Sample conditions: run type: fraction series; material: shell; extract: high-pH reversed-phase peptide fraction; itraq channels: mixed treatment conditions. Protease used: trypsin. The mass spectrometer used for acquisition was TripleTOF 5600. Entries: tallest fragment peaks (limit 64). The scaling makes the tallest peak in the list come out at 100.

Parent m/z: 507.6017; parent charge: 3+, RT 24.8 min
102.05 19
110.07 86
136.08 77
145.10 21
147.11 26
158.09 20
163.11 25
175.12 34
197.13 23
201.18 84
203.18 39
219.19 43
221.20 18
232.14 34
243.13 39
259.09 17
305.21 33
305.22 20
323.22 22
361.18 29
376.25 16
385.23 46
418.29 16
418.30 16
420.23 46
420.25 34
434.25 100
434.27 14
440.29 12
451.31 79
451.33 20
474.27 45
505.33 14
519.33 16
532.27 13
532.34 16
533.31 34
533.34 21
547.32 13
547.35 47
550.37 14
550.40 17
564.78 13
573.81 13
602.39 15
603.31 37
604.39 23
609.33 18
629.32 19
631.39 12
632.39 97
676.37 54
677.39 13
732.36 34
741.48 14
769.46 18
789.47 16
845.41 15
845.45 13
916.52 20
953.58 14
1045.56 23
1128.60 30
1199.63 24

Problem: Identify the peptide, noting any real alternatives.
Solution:
1. (itraq8)-EIELEELEGR [0.99]

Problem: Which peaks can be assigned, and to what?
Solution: 102.05 = immonium E; 158.09 = y1-NH3; 232.14 = y2; 305.21 = cleaved tag; 361.18 = y3; 434.25 = b1; 474.27 = y4; 603.31 = y5; 676.37 = b3; 732.36 = y6; 789.47 = b4